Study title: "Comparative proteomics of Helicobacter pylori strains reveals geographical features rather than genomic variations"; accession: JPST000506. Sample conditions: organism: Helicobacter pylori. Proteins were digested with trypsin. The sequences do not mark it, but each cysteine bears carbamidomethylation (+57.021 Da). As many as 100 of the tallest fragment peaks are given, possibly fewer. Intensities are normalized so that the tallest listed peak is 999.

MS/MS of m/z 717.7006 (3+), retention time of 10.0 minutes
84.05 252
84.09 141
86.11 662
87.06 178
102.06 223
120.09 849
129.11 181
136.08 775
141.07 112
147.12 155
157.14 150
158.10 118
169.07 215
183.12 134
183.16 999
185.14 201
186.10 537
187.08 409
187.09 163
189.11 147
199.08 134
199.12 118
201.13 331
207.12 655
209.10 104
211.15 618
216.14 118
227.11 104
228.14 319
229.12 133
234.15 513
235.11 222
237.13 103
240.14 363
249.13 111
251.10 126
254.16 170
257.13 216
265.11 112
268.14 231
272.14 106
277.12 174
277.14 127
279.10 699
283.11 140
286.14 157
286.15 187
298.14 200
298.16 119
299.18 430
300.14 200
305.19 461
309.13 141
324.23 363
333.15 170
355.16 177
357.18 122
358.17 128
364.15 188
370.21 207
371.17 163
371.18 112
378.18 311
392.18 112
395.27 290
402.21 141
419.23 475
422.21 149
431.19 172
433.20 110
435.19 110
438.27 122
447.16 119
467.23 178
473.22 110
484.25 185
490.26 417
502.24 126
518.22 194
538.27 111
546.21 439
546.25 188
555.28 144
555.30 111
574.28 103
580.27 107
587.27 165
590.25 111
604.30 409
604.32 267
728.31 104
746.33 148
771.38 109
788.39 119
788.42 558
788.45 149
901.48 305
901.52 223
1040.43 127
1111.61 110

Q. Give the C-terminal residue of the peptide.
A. Lysine, written K.

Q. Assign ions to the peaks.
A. {"y8": 788.42, "y2": 234.15, "y4": 419.23, "y3": 305.19, "b5-H2O": 546.21, "int ALN": 299.18, "y5": 490.26, "y6": 604.30, "b2": 187.08, "int PIL": 324.23, "int PILA": 395.27, "b3-H2O": 268.14, "y9": 901.52, "int ANA": 257.13, "b2-H2O": 169.07, "int ALNA": 370.21, "int NAN": 300.14, "int SFE": 364.15, "b4-H2O": 431.19, "y6-NH3": 587.27, "int NANA": 371.17, "b3": 286.14, "y1": 147.12, "b7-H2O": 746.33, "y4-NH3": 402.21, "b9": 1040.43, "y2-H2O": 216.14, "int YDL": 392.18, "int GVYD": 435.19, "y5-NH3": 473.22, "y11": 1111.61, "y8-NH3": 771.38}

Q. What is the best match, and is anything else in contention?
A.
1) EGVYDLSFEPILALNANASK, 99%

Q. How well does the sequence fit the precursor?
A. theoretical_mz=717.7038; error=-4.4 ppm.

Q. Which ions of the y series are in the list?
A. y1, y2, y3, y4, y5, y6, y8, y9 and y11.

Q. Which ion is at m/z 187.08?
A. m/z 187.08 corresponds to b2, i.e. the first 2 residues (EG), charge 1+.